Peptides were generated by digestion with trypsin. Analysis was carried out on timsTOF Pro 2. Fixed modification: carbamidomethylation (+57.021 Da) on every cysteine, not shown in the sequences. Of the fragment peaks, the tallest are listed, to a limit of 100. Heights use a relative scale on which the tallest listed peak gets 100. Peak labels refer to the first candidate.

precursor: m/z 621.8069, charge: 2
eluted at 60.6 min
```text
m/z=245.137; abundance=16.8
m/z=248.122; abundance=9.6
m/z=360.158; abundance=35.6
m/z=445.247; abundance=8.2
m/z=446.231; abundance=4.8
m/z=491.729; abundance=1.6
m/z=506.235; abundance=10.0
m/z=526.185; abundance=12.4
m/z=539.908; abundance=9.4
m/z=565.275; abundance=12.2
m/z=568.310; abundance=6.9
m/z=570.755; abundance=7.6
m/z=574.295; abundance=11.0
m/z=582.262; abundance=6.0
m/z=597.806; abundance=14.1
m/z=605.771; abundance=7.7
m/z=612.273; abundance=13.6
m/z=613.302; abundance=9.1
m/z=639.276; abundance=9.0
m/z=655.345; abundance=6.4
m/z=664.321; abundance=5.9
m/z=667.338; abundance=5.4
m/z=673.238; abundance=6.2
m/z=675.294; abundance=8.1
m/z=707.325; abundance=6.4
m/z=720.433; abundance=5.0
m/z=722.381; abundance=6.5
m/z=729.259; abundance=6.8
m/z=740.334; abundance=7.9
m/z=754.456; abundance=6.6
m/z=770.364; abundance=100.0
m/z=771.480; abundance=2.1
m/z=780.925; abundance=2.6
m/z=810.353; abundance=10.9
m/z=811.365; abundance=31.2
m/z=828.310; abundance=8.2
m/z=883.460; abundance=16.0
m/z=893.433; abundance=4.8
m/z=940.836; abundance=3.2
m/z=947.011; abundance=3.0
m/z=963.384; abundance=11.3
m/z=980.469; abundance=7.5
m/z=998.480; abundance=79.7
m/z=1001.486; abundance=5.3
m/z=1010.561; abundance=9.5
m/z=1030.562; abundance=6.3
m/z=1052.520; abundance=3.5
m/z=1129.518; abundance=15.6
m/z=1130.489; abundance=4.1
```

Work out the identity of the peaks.
568.310 y5 | 655.345 y6 | 770.364 y7 | 883.460 y8 | 998.480 y9 | 1129.518 y10 | 360.158 b3 | 675.294 b6 | 980.469 y9-H2O | 613.302 p-NH3^2

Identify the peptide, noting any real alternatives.
LMDIDSEHLGI
Probability: 0.99
Could also be: nothing close

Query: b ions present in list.
b3 and b6.

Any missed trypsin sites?
Zero.